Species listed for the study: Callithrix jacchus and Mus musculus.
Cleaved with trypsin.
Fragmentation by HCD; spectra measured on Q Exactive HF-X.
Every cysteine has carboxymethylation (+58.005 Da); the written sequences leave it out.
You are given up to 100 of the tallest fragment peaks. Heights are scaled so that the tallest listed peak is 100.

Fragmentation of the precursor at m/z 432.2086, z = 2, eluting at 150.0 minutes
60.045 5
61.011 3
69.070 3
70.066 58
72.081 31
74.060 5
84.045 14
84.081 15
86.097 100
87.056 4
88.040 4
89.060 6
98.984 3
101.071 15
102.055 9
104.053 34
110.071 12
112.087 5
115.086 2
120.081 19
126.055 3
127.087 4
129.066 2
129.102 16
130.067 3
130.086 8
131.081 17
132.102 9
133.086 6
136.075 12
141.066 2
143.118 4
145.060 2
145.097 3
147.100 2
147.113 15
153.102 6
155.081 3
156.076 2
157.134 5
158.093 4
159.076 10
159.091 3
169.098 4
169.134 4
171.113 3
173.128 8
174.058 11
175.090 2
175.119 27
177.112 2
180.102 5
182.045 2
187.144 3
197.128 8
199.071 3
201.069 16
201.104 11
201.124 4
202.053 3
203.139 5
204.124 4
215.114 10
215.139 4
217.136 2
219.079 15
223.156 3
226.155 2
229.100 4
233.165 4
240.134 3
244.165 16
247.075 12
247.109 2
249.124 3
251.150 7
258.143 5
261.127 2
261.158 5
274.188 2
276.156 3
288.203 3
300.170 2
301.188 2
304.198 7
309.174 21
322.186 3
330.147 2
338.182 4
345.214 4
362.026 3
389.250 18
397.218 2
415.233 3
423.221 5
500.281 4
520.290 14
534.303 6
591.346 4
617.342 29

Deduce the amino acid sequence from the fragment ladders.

The neutral mass of the precursor (m/z 432.2086, 2+) is 862.403 Da.

y series from the C-terminal end, starting value H2O + H+ (19.018):
y1 175.119: +156.101 = R
y2 288.203: +113.084 = L/I
y3 389.250: +101.047 = T
y4 520.290: +131.040 = M
y5 617.342: +97.052 = P
MH+ - last y ion: 246.07 = a gap that may be D + M (this step gives no order)

These steps get as far as {246.07}PMTLR, leaving the gaps open. Each L may be isoleucine.

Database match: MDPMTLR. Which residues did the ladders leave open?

MD accounts for the 246.07 gap (calc. 246.067).
Its calculated mass is 862.404 Da, and the precursor gives 862.403.

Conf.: 0.98
Fragment assignments: {"y1 +R": 175.119, "y2 +L": 288.203, "y3 +T": 389.250, "y4 +M": 520.290, "y5 +P": 617.342, "y5(2+)": 309.174, "b2 +MD": 247.075, "y1-NH3": 158.093, "y5-H2O(2+)": 300.170, "a2": 219.079, "int. PMT": 330.147, "immonium P": 70.066, "immonium T": 74.060, "immonium L/I": 86.097, "immonium D": 88.040, "immonium M": 104.053, "immonium R-NH3": 112.087}